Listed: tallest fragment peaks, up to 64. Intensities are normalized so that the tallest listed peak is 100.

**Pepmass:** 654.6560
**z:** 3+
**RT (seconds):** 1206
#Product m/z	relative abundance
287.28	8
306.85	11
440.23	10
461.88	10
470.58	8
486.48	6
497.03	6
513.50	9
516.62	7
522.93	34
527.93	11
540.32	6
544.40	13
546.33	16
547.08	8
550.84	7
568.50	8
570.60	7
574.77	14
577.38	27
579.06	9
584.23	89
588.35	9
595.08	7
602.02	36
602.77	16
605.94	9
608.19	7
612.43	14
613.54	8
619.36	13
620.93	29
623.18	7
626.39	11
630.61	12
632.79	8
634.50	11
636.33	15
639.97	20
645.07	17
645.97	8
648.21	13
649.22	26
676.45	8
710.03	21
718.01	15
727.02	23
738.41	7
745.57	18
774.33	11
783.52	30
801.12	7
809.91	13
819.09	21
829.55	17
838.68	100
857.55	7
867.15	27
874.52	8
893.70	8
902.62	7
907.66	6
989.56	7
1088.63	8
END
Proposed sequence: [Carbamidomethyl]-TKGEAGTGDVNQAVHHQR
Probability: 50%
Lower-ranked matches: TK[Carbamidomethyl]GEAGTGDVNQAVHHQR, probability 15%; anything else, probability 35%
Measured neutral mass: 1960.946 Da
Identified fragments, assuming the first:
| m/z | ion |
|---|---|
| 287.28 | b2 |
| 440.23 | y3 |
| 540.32 | y15+++ |
| 544.40 | b11++ or b5 |
| 577.38 | y4 |
| 584.23 | b6-NH3 |
| 602.02 | y17+++ or y10++ |
| 608.19 | b12++ |
| 676.45 | y5 |
| 710.03 | y13++ |
| 745.57 | y14++ |
| 809.91 | y15++ |
| 838.68 | y16++ |
| 874.52 | b9 |
| 902.62 | y17++ |
| 989.56 | y8 |
| 1088.63 | y9 |

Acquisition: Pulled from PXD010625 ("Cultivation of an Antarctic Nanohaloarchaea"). Sample details: run type: fraction series; organism: Candidatus Nanohaloarchaeum antarcticus with Halorubrum lacusprofundi (enrichment co-culture); material: cells (whole cell protein extract); extract: SDS-PAGE gel slice, in-gel trypsin digest; fraction: gel slice below 52 kDa. The proteins were cleaved with trypsin. The peptides were measured on Orbitrap Fusion Lumos. Fragment masses are of low resolution, good to about 0.5 m/z.